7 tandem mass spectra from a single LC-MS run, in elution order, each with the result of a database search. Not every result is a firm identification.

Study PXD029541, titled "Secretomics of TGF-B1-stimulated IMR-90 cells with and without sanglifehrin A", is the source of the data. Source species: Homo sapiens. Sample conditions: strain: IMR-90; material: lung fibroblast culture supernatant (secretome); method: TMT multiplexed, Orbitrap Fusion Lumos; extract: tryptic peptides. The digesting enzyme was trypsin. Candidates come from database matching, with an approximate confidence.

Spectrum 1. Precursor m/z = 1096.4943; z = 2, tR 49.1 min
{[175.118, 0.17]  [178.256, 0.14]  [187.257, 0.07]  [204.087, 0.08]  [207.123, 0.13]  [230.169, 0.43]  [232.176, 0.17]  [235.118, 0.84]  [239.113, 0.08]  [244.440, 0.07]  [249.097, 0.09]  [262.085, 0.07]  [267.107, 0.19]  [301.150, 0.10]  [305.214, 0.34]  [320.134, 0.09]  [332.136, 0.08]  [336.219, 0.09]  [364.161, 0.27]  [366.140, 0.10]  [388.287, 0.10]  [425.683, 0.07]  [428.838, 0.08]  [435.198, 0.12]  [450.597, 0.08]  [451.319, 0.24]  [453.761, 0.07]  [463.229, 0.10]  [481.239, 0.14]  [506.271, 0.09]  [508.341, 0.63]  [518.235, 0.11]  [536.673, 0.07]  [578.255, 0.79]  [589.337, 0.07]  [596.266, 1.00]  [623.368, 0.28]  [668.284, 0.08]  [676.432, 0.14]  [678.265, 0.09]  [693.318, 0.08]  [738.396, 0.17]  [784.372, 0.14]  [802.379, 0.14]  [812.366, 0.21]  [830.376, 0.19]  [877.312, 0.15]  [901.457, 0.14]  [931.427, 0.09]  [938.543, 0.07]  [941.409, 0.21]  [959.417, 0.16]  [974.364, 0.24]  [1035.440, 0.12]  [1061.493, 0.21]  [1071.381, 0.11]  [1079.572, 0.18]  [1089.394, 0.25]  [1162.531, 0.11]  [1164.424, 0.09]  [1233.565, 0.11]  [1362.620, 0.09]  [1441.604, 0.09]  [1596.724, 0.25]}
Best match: no confident match

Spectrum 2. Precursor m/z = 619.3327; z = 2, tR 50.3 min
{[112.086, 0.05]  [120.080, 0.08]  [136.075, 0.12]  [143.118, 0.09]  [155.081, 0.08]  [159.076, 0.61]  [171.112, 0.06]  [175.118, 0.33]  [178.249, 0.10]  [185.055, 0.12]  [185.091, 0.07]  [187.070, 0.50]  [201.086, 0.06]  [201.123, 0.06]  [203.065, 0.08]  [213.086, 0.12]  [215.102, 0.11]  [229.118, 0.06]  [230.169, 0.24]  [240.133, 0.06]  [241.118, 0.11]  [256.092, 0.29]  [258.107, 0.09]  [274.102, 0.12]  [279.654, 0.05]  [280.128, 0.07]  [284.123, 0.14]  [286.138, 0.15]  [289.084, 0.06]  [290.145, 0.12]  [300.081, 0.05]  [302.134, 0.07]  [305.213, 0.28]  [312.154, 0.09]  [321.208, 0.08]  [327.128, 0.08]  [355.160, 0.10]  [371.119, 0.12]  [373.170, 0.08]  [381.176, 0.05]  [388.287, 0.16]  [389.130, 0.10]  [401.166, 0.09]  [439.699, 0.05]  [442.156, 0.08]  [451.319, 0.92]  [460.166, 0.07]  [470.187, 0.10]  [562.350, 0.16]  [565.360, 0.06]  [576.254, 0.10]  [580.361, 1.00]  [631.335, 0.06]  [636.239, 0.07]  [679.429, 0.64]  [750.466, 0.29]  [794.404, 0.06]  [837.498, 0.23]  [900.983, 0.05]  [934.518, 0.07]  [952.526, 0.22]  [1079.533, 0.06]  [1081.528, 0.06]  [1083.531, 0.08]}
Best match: DAVDSAVEK(tmtpro) [very high, 99%]
Annotated peaks:
{[112.086, 0.05] [n/a]  [120.080, 0.08] [n/a]  [136.075, 0.12] [n/a]  [143.118, 0.09] [AV-CO internal]  [155.081, 0.08] [n/a]  [159.076, 0.61] [a2+]  [171.112, 0.06] [AV internal]  [175.118, 0.33] [n/a]  [178.249, 0.10] [n/a]  [185.055, 0.12] [DS-H2O internal]  [185.091, 0.07] [n/a]  [187.070, 0.50] [b2+]  [201.086, 0.06] [n/a]  [201.123, 0.06] [VE-CO internal]  [203.065, 0.08] [DS internal]  [213.086, 0.12] [n/a]  [215.102, 0.11] [VD internal]  [229.118, 0.06] [VE internal]  [230.169, 0.24] [n/a]  [240.133, 0.06] [n/a]  [241.118, 0.11] [n/a]  [256.092, 0.29] [DSA-H2O internal]  [258.107, 0.09] [n/a]  [274.102, 0.12] [DSA internal]  [279.654, 0.05] [n/a]  [280.128, 0.07] [n/a]  [284.123, 0.14] [VDS-H2O internal]  [286.138, 0.15] [b3+]  [289.084, 0.06] [n/a]  [290.145, 0.12] [n/a]  [300.081, 0.05] [n/a]  [302.134, 0.07] [VDS internal]  [305.213, 0.28] [tag ion]  [312.154, 0.09] [n/a]  [321.208, 0.08] [n/a]  [327.128, 0.08] [n/a]  [355.160, 0.10] [n/a]  [371.119, 0.12] [n/a]  [373.170, 0.08] [a4+]  [381.176, 0.05] [n/a]  [388.287, 0.16] [n/a]  [389.130, 0.10] [n/a]  [401.166, 0.09] [b4+]  [439.699, 0.05] [n/a]  [442.156, 0.08] [n/a]  [451.319, 0.92] [y1+]  [460.166, 0.07] [n/a]  [470.187, 0.10] [b5-H2O+]  [562.350, 0.16] [y2-H2O+]  [565.360, 0.06] [n/a]  [576.254, 0.10] [n/a]  [580.361, 1.00] [y2+]  [631.335, 0.06] [n/a]  [636.239, 0.07] [n/a]  [679.429, 0.64] [y3+]  [750.466, 0.29] [y4+]  [794.404, 0.06] [n/a]  [837.498, 0.23] [y5+]  [900.983, 0.05] [n/a]  [934.518, 0.07] [y6-H2O+]  [952.526, 0.22] [y6+]  [1079.533, 0.06] [n/a]  [1081.528, 0.06] [n/a]  [1083.531, 0.08] [n/a]}

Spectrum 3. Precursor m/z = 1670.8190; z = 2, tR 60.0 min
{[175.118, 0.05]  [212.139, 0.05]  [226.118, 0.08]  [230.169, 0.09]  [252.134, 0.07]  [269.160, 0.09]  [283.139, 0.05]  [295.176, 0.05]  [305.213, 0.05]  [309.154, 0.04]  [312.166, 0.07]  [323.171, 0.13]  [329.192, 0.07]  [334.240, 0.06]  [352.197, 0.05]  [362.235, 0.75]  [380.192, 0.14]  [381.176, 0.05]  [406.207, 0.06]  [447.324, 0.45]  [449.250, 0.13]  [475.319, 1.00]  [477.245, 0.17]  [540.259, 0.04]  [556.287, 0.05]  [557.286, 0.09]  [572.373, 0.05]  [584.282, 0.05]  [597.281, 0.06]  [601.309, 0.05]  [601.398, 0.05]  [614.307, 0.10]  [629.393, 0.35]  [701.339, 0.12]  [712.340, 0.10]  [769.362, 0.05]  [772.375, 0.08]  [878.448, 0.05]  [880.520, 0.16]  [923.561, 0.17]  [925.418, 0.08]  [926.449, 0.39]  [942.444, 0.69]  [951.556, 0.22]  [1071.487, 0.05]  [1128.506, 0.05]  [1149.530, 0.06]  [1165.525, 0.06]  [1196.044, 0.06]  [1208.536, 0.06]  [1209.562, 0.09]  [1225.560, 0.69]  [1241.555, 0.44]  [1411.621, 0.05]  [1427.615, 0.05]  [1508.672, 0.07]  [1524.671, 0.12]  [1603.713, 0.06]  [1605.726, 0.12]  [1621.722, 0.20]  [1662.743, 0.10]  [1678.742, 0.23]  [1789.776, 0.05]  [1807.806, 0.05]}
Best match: (tmtpro)-GLPGPPGAPGPQGFQGPP(ox)GEPGEP(ox)GASGPMGPR [low, 60%]; or (tmtpro)-GLPGPPGAPGPQGFQGPPGEP(ox)GEP(ox)GASGPMGPR [very low, 5%]
Annotated peaks, taking the likeliest candidate:
{[175.118, 0.05] [y1+]  [212.139, 0.05] [n/a]  [226.118, 0.08] [PQ internal]  [230.169, 0.09] [n/a]  [252.134, 0.07] [PGP internal]  [269.160, 0.09] [n/a]  [283.139, 0.05] [GPQ internal]  [295.176, 0.05] [n/a]  [305.213, 0.05] [tag ion]  [309.154, 0.04] [GPPG internal]  [312.166, 0.07] [y3-NH3+]  [323.171, 0.13] [PPGA internal]  [329.192, 0.07] [y3+]  [334.240, 0.06] [a1+]  [352.197, 0.05] [n/a]  [362.235, 0.75] [b1+]  [380.192, 0.14] [PGPQ internal]  [381.176, 0.05] [n/a]  [406.207, 0.06] [PGPPG internal]  [447.324, 0.45] [a2+]  [449.250, 0.13] [n/a]  [475.319, 1.00] [b2+]  [477.245, 0.17] [PGPPGA internal]  [540.259, 0.04] [y5-NH3+]  [556.287, 0.05] [n/a]  [557.286, 0.09] [y5+]  [572.373, 0.05] [b3+]  [584.282, 0.05] [PGPQGF internal]  [597.281, 0.06] [y6-NH3+]  [601.309, 0.05] [n/a]  [601.398, 0.05] [a4+]  [614.307, 0.10] [y6+]  [629.393, 0.35] [b4+]  [701.339, 0.12] [y7+]  [712.340, 0.10] [n/a]  [769.362, 0.05] [n/a]  [772.375, 0.08] [y8+]  [878.448, 0.05] [n/a]  [880.520, 0.16] [b7+]  [923.561, 0.17] [a8+]  [925.418, 0.08] [y10-NH3+]  [926.449, 0.39] [n/a]  [942.444, 0.69] [y10+]  [951.556, 0.22] [b8+]  [1071.487, 0.05] [y11+]  [1128.506, 0.05] [y12+]  [1149.530, 0.06] [n/a]  [1165.525, 0.06] [n/a]  [1196.044, 0.06] [n/a]  [1208.536, 0.06] [y13-NH3+]  [1209.562, 0.09] [n/a]  [1225.560, 0.69] [y13+]  [1241.555, 0.44] [n/a]  [1411.621, 0.05] [y15+]  [1427.615, 0.05] [n/a]  [1508.672, 0.07] [n/a]  [1524.671, 0.12] [y16+]  [1603.713, 0.06] [y17-H2O+]  [1605.726, 0.12] [n/a]  [1621.722, 0.20] [y17+]  [1662.743, 0.10] [n/a]  [1678.742, 0.23] [y18+]  [1789.776, 0.05] [y19-NH3+]  [1807.806, 0.05] [n/a]}

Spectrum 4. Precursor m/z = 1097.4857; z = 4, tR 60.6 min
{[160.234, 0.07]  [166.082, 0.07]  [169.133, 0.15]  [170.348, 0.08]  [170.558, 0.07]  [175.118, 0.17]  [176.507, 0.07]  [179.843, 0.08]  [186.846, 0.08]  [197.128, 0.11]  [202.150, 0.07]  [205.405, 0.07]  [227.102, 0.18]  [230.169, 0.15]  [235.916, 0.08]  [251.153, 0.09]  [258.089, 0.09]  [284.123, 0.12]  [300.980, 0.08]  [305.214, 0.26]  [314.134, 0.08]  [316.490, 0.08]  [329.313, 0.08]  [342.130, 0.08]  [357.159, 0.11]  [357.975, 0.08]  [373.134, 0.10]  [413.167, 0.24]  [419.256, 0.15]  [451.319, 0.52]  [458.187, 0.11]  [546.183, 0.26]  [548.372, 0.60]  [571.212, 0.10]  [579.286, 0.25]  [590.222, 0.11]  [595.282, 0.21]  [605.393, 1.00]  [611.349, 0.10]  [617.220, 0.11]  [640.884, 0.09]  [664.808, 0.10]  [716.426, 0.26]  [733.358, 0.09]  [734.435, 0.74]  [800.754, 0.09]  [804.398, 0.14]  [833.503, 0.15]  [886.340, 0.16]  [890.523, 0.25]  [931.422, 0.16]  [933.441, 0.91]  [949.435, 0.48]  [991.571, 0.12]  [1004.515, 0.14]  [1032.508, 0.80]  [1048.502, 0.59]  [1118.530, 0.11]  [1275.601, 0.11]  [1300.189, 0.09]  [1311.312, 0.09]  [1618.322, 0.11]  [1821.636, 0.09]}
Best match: unidentified

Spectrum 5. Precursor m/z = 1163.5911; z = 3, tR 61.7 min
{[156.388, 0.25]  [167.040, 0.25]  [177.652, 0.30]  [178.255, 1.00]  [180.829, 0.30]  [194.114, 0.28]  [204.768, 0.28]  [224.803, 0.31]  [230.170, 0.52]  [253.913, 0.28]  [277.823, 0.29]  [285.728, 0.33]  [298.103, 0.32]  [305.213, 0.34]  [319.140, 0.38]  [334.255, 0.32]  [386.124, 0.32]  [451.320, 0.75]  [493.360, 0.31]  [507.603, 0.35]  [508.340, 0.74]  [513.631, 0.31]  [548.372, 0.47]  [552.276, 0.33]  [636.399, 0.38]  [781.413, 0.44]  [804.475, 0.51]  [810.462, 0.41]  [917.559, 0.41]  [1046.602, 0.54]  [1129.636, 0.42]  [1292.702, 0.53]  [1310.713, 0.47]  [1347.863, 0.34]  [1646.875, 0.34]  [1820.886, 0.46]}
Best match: LEK(tmtpro)EIETYHNLLEGGQEDFESSGAGK(tmtpro) [high, 90%]
Annotated peaks:
{[156.388, 0.25] [n/a]  [167.040, 0.25] [n/a]  [177.652, 0.30] [n/a]  [178.255, 1.00] [n/a]  [180.829, 0.30] [n/a]  [194.114, 0.28] [n/a]  [204.768, 0.28] [n/a]  [224.803, 0.31] [n/a]  [230.170, 0.52] [n/a]  [253.913, 0.28] [n/a]  [277.823, 0.29] [n/a]  [285.728, 0.33] [n/a]  [298.103, 0.32] [n/a]  [305.213, 0.34] [tag ion]  [319.140, 0.38] [n/a]  [334.255, 0.32] [n/a]  [386.124, 0.32] [n/a]  [451.320, 0.75] [y1+]  [493.360, 0.31] [n/a]  [507.603, 0.35] [n/a]  [508.340, 0.74] [y2+]  [513.631, 0.31] [n/a]  [548.372, 0.47] [n/a]  [552.276, 0.33] [n/a]  [636.399, 0.38] [y4+]  [781.413, 0.44] [b10++]  [804.475, 0.51] [b4+]  [810.462, 0.41] [y6+]  [917.559, 0.41] [b5+]  [1046.602, 0.54] [b6+]  [1129.636, 0.42] [b7-H2O+]  [1292.702, 0.53] [b8-H2O+]  [1310.713, 0.47] [b8+]  [1347.863, 0.34] [n/a]  [1646.875, 0.34] [n/a]  [1820.886, 0.46] [n/a]}

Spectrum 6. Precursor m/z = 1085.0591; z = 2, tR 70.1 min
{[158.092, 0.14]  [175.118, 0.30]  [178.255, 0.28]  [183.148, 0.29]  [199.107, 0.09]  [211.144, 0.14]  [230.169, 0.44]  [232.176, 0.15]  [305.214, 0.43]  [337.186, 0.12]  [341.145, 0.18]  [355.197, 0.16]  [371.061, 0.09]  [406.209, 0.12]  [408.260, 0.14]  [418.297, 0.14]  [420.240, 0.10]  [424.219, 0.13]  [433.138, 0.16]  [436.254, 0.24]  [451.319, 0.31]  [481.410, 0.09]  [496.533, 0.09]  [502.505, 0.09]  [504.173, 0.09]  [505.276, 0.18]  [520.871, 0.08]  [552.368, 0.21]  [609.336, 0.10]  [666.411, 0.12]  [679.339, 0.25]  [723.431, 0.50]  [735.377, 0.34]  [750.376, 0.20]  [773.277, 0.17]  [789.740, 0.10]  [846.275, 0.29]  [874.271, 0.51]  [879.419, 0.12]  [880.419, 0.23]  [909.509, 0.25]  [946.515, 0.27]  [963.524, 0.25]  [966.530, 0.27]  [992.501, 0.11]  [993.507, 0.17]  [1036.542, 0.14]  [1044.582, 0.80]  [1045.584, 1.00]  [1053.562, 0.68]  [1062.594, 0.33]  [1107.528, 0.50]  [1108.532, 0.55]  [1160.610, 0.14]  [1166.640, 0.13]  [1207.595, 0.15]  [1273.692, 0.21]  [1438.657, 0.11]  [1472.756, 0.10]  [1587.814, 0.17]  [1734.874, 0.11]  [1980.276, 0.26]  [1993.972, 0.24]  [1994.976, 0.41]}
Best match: (tmtpro)-MENAELDVP(ox)IQSVFTR [moderate, 70%]
Annotated peaks:
{[158.092, 0.14] [y1-NH3+]  [175.118, 0.30] [y1+]  [178.255, 0.28] [n/a]  [183.148, 0.29] [n/a]  [199.107, 0.09] [n/a]  [211.144, 0.14] [n/a]  [230.169, 0.44] [n/a]  [232.176, 0.15] [n/a]  [305.214, 0.43] [tag ion]  [337.186, 0.12] [n/a]  [341.145, 0.18] [n/a]  [355.197, 0.16] [P(ox)IQ internal]  [371.061, 0.09] [n/a]  [406.209, 0.12] [y3-NH3+]  [408.260, 0.14] [a1+]  [418.297, 0.14] [n/a]  [420.240, 0.10] [n/a]  [424.219, 0.13] [n/a]  [433.138, 0.16] [n/a]  [436.254, 0.24] [b1+]  [451.319, 0.31] [n/a]  [481.410, 0.09] [n/a]  [496.533, 0.09] [n/a]  [502.505, 0.09] [n/a]  [504.173, 0.09] [n/a]  [505.276, 0.18] [y4-NH3+]  [520.871, 0.08] [n/a]  [552.368, 0.21] [n/a]  [609.336, 0.10] [y5+]  [666.411, 0.12] [n/a]  [679.339, 0.25] [b3+]  [723.431, 0.50] [n/a]  [735.377, 0.34] [n/a]  [750.376, 0.20] [b4+]  [773.277, 0.17] [n/a]  [789.740, 0.10] [n/a]  [846.275, 0.29] [n/a]  [874.271, 0.51] [n/a]  [879.419, 0.12] [b5+]  [880.419, 0.23] [n/a]  [909.509, 0.25] [n/a]  [946.515, 0.27] [n/a]  [963.524, 0.25] [y8+]  [966.530, 0.27] [n/a]  [992.501, 0.11] [b6+]  [993.507, 0.17] [n/a]  [1036.542, 0.14] [n/a]  [1044.582, 0.80] [y9-H2O+]  [1045.584, 1.00] [y9-H2O+ 13C]  [1053.562, 0.68] [n/a]  [1062.594, 0.33] [y9+]  [1107.528, 0.50] [b7+]  [1108.532, 0.55] [b7+ 13C]  [1160.610, 0.14] [n/a]  [1166.640, 0.13] [n/a]  [1207.595, 0.15] [n/a]  [1273.692, 0.21] [n/a]  [1438.657, 0.11] [n/a]  [1472.756, 0.10] [n/a]  [1587.814, 0.17] [n/a]  [1734.874, 0.11] [n/a]  [1980.276, 0.26] [n/a]  [1993.972, 0.24] [n/a]  [1994.976, 0.41] [n/a]}

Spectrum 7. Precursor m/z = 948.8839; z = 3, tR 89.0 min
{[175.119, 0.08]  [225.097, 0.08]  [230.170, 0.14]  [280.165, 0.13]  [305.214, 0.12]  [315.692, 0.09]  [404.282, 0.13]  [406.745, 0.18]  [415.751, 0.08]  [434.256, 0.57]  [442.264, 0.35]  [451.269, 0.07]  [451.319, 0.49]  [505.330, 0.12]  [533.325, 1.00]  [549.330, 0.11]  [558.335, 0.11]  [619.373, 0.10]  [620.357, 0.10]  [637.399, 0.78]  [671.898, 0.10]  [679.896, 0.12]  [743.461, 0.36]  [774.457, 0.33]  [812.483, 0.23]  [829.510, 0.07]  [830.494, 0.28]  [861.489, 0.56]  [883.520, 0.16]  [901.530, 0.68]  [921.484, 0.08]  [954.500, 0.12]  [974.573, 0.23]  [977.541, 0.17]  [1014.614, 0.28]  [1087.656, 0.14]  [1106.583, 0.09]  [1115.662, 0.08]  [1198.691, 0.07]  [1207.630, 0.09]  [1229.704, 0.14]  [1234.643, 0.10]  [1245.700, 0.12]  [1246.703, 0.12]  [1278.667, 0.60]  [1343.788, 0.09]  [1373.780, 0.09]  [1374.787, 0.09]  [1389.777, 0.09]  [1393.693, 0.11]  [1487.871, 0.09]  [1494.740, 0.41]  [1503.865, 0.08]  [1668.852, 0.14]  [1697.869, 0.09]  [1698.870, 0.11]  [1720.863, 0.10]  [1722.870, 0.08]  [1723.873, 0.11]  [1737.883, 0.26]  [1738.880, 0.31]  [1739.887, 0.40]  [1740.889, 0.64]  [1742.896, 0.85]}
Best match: no confident match